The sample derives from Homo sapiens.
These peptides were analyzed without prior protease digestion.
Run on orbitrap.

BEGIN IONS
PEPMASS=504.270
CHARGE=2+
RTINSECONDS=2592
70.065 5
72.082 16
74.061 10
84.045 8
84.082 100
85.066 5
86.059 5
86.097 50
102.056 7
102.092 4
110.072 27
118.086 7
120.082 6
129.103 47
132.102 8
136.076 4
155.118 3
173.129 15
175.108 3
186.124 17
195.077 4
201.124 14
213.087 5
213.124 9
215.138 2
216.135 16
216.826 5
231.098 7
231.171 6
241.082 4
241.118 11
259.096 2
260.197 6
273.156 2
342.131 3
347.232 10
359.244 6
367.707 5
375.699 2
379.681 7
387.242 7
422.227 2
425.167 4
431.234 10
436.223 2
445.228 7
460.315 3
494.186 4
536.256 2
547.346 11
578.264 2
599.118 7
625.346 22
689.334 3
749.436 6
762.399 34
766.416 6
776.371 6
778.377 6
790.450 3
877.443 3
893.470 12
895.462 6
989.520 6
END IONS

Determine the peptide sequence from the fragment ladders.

Precursor at m/z 504.270 and 2+, hence neutral mass 1006.525 Da.

y series, C-terminal residue first, counted from water plus a proton (19.018):
y1 132.102: +113.084 = L/I
y2 260.197: +128.095 = K
y3 347.232: +87.035 = S
y4 460.315: +113.083 = L/I
y5 547.346: +87.031 = S
y7 749.436: +202.090 = a mass that would fit A + M, or C + V, or T + T
MH+ exceeds the last y ion by 258.10, corresponding to perhaps E + E

Result: {258.10}{202.090}SLSKL, incomplete where a mass is shown. Each L may be isoleucine.

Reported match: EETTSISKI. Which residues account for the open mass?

258.10: EE, 258.085 by calculation
202.090: TT, 202.095 by calculation
Total: 1006.518 Da calculated, 1006.525 Da from the precursor.

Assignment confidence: confident
Peak labels:
- Imm-K-NH3, 84.08
- Imm-L/I, 86.10
- y5+, 547.35
- y8-NH3++, 431.23
- Imm-T, 74.06
- y3+, 347.23
- y1+, 132.10
- Imm-E-H2O, 84.05
- a2+, 231.10
- a1+, 102.06
- y7+, 749.44
- y2+, 260.20
- b2-H2O+, 241.08
- b3-H2O+, 342.13
- y4+, 460.32
- b2+, 259.10